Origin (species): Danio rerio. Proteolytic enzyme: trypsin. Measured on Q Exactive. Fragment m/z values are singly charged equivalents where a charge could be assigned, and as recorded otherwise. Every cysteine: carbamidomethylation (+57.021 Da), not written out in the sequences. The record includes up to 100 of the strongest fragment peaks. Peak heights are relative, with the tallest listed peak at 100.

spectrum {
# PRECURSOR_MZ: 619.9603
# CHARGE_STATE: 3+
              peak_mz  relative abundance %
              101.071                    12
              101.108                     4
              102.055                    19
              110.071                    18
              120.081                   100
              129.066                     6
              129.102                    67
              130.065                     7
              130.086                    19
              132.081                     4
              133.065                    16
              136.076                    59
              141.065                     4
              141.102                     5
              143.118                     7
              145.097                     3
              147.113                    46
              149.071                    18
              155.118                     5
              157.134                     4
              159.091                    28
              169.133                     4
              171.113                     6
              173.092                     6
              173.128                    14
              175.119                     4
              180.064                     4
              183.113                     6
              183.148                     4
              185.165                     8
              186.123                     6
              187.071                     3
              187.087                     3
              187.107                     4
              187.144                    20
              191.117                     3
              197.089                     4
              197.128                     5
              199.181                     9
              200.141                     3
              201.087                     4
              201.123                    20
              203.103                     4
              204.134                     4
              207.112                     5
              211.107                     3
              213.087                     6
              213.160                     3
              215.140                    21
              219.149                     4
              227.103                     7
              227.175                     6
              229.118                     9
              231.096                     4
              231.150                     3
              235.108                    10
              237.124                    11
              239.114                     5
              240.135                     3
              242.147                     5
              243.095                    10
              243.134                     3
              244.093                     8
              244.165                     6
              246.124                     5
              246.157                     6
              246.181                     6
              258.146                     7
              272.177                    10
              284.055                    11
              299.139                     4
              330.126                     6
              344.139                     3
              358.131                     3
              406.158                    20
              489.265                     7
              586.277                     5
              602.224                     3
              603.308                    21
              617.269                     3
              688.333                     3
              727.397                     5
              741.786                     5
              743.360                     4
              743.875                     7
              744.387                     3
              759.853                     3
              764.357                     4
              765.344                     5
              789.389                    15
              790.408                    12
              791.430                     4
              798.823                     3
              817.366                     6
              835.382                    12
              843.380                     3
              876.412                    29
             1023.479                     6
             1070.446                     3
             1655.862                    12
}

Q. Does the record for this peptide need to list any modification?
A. Modifications to report: none.

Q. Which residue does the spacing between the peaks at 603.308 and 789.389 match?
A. They sit 186.081 apart, and that matches tryptophan (W) (residue mass 186.079).

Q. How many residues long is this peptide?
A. 15 residues in total.

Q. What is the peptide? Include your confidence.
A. FKTEEEAFSWNNEVK (confidence 0.99)

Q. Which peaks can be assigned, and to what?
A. 101.108: immonium K | 102.055: immonium E | 120.081: immonium F | 129.102: y1-H2O | 130.086: y1-NH3 | 147.113: y1 | 159.091: immonium W | 246.181: y2 | 330.126: internal-EEA | 489.265: y4 | 586.277: y5-NH3 | 603.308: y5 | 789.389: y6 | 817.366: b7-H2O | 835.382: b7 | 876.412: y7 | 1023.479: y8

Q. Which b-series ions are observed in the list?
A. b7.